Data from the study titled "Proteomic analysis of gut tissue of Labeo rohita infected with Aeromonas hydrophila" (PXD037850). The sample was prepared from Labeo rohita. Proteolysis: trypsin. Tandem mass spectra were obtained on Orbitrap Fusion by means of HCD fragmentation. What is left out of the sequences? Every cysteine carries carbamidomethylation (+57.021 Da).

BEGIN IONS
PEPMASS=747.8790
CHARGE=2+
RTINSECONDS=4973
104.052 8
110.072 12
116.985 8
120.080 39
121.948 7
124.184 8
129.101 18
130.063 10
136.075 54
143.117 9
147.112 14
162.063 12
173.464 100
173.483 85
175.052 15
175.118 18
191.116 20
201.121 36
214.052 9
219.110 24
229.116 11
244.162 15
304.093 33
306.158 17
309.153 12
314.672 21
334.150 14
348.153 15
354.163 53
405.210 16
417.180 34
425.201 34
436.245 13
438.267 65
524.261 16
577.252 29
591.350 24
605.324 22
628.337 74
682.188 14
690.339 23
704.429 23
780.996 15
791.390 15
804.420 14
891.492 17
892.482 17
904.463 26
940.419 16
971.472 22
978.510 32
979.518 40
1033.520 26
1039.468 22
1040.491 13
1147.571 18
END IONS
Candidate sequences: {"[-17.0265]-QELAVFSSPDPPPK": "80%", "FAELETILGDTER isolated at M+1": "10%"}
Identified fragments, taking the likeliest candidate:
| m/z | ion |
|---|---|
| 147.112 | y1 |
| 244.162 | y2 |
| 438.267 | y4 |
| 971.472 | y9 |
| 354.163 | b3 |
| 425.201 | b4 |
| 524.261 | b5 |
| 129.101 | y1-H2O |
| 1039.468 | b10-H2O |
| 405.210 | int(AVFS) |
| 120.080 | F immonium |